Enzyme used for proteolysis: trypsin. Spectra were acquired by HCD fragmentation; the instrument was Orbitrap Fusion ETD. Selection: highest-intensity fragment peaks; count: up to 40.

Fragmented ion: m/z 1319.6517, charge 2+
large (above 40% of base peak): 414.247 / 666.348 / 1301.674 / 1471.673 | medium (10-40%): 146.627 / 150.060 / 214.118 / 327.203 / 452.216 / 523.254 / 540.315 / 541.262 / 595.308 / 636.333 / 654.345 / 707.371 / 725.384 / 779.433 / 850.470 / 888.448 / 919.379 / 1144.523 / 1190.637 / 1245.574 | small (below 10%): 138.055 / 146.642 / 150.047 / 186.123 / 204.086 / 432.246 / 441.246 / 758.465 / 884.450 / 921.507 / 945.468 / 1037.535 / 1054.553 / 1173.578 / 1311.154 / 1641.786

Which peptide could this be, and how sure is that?
1) NVINVQTDLGIPETPKPSC[Methylthio]GDPAAR (confident, 99%)

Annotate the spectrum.
| m/z | ion |
|---|---|
| 186.12 | a2 |
| 214.12 | b2 |
| 327.20 | b3 |
| 414.25 | y4 |
| 441.25 | b4 |
| 540.32 | b5 |
| 884.45 | b8 |
| 919.38 | y9 |
| 1037.54 | b10-NH3 |
| 1054.55 | b10 |
| 1144.52 | y11 |
| 1245.57 | y12 |
| 1311.15 | prec-NH3^2 |
| 1471.67 | y14 |
| 1641.79 | y16 |

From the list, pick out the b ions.
b2, b3, b4, b5, b8 and b10.

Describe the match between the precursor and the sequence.
The theoretical m/z is 1319.6518, which gives an error of -0.1 ppm.